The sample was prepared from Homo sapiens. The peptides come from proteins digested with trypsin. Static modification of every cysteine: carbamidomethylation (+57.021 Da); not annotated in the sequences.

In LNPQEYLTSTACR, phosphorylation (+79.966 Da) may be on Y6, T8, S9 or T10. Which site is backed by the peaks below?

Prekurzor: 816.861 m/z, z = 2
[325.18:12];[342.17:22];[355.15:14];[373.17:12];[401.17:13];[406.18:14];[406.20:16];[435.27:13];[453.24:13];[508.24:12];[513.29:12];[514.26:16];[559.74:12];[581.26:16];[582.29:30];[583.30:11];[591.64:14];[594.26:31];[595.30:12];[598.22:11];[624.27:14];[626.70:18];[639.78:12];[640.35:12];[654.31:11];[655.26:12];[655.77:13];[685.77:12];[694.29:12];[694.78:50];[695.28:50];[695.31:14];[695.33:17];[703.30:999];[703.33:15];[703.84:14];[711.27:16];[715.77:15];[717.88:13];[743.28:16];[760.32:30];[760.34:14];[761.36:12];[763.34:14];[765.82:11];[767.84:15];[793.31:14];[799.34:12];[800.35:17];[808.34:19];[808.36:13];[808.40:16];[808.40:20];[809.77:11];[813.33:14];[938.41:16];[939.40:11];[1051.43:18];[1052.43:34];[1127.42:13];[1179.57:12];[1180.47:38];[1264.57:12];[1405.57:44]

The evidence from y_6 at 695.31, y_7 at 808.40 and b_7 at 938.41 fits Y6 and not T8. The modification must be on Y6, not on S9, to fit y_5 at 594.26, y_7 at 808.40 and b_7 at 938.41. The modification must be on Y6, not on T10, to fit y_5 at 594.26, y_7 at 808.40 and b_7 at 938.41. The modification sits at Y6, so the peptide is LNPQEY[Phospho]LTSTACR.

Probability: 99%
Explained peaks: y_3 at 406.18; b_4 at 453.24; b_5 at 582.29; y_5 at 594.26; y_11-18^2+ at 694.29; y_11-17^2+ at 694.78; y_11-17^2+ iso1 at 695.28; y_6 at 695.31; y_11^2+ at 703.30; internal-PQEY[Phospho]L at 711.27; y_12^2+ at 760.32; parent-17^2+ at 808.34; y_7 at 808.40; b_7 at 938.41; y_8 at 1051.43; y_9 at 1180.47; y_11 at 1405.57